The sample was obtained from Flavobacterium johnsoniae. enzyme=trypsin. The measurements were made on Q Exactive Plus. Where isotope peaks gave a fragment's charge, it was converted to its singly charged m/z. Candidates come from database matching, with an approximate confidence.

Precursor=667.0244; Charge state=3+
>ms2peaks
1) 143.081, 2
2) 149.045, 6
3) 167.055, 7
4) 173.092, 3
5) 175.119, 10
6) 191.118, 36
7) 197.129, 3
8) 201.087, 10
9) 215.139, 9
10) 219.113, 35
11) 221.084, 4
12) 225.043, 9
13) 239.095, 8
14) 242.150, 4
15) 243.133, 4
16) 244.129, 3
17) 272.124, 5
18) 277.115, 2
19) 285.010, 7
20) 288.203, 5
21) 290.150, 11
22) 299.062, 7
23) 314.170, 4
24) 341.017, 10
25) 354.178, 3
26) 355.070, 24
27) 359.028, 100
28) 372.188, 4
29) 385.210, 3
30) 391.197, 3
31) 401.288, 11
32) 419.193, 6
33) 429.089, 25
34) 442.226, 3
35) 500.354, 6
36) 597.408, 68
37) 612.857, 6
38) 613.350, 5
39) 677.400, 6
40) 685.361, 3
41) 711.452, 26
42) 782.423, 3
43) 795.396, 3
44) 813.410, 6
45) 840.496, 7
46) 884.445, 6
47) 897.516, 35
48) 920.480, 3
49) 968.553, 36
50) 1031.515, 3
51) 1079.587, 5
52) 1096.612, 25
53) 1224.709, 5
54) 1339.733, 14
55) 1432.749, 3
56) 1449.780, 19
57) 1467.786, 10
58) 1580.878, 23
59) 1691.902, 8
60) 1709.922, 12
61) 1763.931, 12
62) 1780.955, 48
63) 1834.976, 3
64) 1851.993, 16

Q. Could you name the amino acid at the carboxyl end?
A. The residue is arginine (R).

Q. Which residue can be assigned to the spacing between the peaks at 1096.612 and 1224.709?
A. The two peaks differ by 128.097; this matches lysine (K), residue mass 128.095.

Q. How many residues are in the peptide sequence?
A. The peptide has 18 residues.

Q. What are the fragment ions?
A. int AA at 143.08 | int AE-CO at 173.09 | y1 at 175.12 | a2 at 191.12 | int PV at 197.13 | int AE at 201.09 | int EL-CO at 215.14 | b2 at 219.11 | int LQ at 242.15 | int EL at 243.13 | int DK at 244.13 | int AAE at 272.12 | y2 at 288.20 | b3 at 290.15 | int AEL at 314.17 | int QDK at 372.19 | int AAEL at 385.21 | a4 at 391.20 | y3 at 401.29 | b4 at 419.19 | int AELQ at 442.23 | y4 at 500.35 | y5 at 597.41 | y11++ at 612.86 | y6 at 711.45 | y14-NH3++ at 782.42 | y7 at 840.50 | y8 at 897.52 | y9 at 968.55 | b9 at 1031.52 | y10-NH3 at 1079.59 | y10 at 1096.61 | y11 at 1224.71 | y12 at 1339.73 | y13-H2O at 1449.78 | y13 at 1467.79 | y14 at 1580.88 | y15-H2O at 1691.90 | y15 at 1709.92 | y16-NH3 at 1763.93 | y16 at 1780.96 | y17-NH3 at 1834.98 | y17 at 1851.99

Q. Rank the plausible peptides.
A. FAAELQDKQAGENPVLIR [high]

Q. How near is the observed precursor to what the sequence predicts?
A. The mass error is -1.0 ppm, as the calculated m/z is 667.0251.